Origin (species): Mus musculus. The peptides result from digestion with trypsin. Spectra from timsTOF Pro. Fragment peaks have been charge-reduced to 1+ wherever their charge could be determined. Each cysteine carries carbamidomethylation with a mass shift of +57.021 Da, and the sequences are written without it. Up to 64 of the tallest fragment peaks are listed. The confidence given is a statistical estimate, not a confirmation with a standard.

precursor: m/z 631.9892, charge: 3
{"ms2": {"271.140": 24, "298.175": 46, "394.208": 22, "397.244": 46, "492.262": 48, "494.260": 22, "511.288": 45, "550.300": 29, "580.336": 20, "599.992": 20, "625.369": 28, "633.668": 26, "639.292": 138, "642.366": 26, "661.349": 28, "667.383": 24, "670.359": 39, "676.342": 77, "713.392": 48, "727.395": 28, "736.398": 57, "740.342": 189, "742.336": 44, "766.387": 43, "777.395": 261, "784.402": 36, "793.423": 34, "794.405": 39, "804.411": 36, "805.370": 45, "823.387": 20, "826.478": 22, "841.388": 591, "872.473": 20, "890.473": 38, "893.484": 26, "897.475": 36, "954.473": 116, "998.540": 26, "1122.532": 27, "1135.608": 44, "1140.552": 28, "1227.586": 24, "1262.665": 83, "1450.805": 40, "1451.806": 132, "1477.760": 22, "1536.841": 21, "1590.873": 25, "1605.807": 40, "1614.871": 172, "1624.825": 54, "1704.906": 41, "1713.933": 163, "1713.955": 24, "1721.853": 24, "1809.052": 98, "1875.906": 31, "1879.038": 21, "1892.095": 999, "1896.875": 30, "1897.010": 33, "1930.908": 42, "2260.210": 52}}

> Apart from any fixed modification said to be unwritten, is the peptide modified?
Yes, oxidation on M13 and oxidation on M14.

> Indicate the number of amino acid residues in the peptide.
Residue count: 17.

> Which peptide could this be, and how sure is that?
GVNPSLVSWLTTM[Oxidation]M[Oxidation]GLR
ID confidence: firm

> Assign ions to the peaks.
b3 at 271.140 | int(PSL) at 298.175 | int(PSLV) at 397.244 | y4 at 492.262 | b6-H2O at 550.300 | y5 at 639.292 | b7 at 667.383 | int(PSLVSW) at 670.359 | y6-CH4SO at 676.342 | b8-H2O at 736.398 | y6 at 740.342 | y7-CH4SO at 777.395 | y7-H2O at 823.387 | y7 at 841.388 | y8-CH4SO at 890.473 | y8 at 954.473 | y9-H2O at 1122.532 | y9 at 1140.552 | y10 at 1227.586 | y14-H2O at 1605.807

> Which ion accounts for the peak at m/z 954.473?
The m/z 954.473 peak is y8, meaning the last 8 residues (LTTMMGLR), charge 1+.

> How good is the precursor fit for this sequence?
From the calculated m/z, 631.9902, an error of -1.6 ppm follows.

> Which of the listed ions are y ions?
y4, y5, y6, y7, y8, y9 and y10.

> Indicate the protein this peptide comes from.
Large proline-rich protein BAG6 (Bag6, Q9Z1R2), residues 927 to 943.